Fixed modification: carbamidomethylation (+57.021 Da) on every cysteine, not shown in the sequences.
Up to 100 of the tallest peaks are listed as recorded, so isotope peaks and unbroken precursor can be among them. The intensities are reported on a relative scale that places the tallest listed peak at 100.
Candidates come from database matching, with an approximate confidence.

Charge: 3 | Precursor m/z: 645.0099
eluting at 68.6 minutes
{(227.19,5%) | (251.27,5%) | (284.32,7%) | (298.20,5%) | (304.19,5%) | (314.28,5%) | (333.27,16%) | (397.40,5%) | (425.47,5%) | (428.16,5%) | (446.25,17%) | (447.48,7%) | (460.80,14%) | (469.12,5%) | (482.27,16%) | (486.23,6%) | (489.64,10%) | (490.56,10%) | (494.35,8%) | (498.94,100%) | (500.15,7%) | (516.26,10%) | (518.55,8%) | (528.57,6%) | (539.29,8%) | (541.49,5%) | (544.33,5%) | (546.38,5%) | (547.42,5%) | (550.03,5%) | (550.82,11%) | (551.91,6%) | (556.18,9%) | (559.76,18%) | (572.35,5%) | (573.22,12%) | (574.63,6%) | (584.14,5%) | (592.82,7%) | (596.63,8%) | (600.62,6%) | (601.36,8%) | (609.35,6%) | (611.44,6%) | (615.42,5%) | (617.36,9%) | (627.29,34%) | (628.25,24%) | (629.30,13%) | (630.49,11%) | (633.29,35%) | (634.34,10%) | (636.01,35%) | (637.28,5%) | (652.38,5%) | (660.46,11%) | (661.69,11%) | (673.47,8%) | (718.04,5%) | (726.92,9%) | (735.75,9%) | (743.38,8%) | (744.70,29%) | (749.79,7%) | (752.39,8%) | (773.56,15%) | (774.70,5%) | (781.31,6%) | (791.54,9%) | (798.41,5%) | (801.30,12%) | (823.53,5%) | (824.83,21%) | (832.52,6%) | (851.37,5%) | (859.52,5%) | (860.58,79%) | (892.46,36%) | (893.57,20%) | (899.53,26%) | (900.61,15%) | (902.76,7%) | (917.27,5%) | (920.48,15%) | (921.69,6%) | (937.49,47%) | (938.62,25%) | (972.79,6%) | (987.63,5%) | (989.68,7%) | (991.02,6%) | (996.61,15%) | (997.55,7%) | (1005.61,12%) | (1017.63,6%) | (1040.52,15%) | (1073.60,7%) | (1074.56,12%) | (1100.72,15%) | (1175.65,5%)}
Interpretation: SPTPVLGGNNPPENLIGTR
Chance of being right: 99%
Molecular formula: C83H137N25O28 | Error: +0.7 ppm | Taxon: Myxococcus xanthus | Neutral mass: 1932.008 Da
Annotation: y3 (333.27); y4 (446.25); y6 (673.47); y8 (899.53); y9 (996.61); y9^2 (498.94); y10^2 (556.18); y16^2 (824.83); b5 (482.27); b7 (652.38); b9 (823.53); b10 (937.49); b15^2 (744.70); b16^2 (801.30); b10-17 (920.48); y8 isotope (900.61); b10 isotope (938.62); y9 isotope (997.55)

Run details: organism=Myxococcus xanthus DK 1622. The sample: strain: DK1622; material: colony cells from interaction zone; medium: CTT agar (1.5%); pairing: wild type with wild type (non-boundary); genotype: wild type. Enzyme used for proteolysis: trypsin. Spectra were acquired by CID fragmentation; the instrument was LTQ Orbitrap Velos. The fragment scans are low resolution (about ±0.5 m/z).